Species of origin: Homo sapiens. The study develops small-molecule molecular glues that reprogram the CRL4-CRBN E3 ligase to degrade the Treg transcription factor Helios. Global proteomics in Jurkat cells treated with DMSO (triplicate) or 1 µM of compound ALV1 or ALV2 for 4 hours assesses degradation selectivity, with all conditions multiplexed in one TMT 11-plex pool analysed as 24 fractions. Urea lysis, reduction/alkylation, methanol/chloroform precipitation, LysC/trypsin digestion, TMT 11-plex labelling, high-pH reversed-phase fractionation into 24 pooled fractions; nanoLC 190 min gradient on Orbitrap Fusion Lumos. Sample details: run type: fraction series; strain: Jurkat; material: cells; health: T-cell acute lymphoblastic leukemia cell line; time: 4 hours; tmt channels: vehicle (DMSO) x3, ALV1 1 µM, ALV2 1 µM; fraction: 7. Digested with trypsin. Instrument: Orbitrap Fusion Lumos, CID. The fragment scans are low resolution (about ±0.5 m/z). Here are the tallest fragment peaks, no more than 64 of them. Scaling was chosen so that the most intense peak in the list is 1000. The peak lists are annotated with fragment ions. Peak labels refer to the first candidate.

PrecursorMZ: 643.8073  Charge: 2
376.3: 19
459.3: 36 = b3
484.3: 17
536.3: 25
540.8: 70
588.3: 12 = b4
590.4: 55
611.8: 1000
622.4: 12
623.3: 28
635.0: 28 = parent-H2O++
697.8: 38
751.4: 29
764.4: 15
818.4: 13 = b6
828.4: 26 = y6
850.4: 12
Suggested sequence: [TMT6plex]-GGDEVMFM[Oxidation]R (confidence 75%) / [TMT6plex]-GGDEVM[Oxidation]FMR (confidence 15%)
Protein: Translocation protein SEC63 homolog (SEC63, Q9UGP8) | Position in protein: 136-144 | Protein's organism: Homo sapiens | Measured neutral mass: 1285.600 Da